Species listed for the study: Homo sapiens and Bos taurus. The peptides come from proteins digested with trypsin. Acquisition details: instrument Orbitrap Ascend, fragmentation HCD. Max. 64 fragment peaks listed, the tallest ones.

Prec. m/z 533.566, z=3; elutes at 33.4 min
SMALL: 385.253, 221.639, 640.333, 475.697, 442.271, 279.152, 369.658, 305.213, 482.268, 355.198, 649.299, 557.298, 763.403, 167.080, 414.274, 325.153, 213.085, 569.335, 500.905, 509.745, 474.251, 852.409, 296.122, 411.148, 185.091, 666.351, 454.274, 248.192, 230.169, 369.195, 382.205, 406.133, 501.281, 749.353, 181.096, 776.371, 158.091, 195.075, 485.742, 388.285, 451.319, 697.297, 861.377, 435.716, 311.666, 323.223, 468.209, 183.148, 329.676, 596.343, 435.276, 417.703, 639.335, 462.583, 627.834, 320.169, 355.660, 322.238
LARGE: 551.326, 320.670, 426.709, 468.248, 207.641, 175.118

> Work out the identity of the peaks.
551.33 -> y5-H3PO4+, 320.67 -> b3-H3PO4++, 426.71 -> b5-H3PO4++, 175.12 -> y1+, 385.25 -> y3+, 221.64 -> b1++, 640.33 -> b3-H3PO4+, 475.70 -> b5++, 442.27 -> b1+, 279.15 -> b2++, 369.66 -> b3++, 305.21 -> tag ion, 649.30 -> y5+, 557.30 -> b2+, 763.40 -> y7-H3PO4+, 414.27 -> a1+, 325.15 -> y5++, 213.09 -> int PD, 500.91 -> p-H3PO4+++, 852.41 -> b5-H3PO4+, 185.09 -> int PD-CO, 666.35 -> y6-H3PO4+, 454.27 -> y4-H3PO4+, 369.20 -> b4-H3PO4++, 382.21 -> y7-H3PO4++, 158.09 -> y1-NH3+, 861.38 -> y7+

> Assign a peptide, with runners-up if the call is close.
[TMTpro]-HDT[Phospho]PDPS[Phospho]PLR [high]

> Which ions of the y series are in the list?
y1, y3, y5 and y7.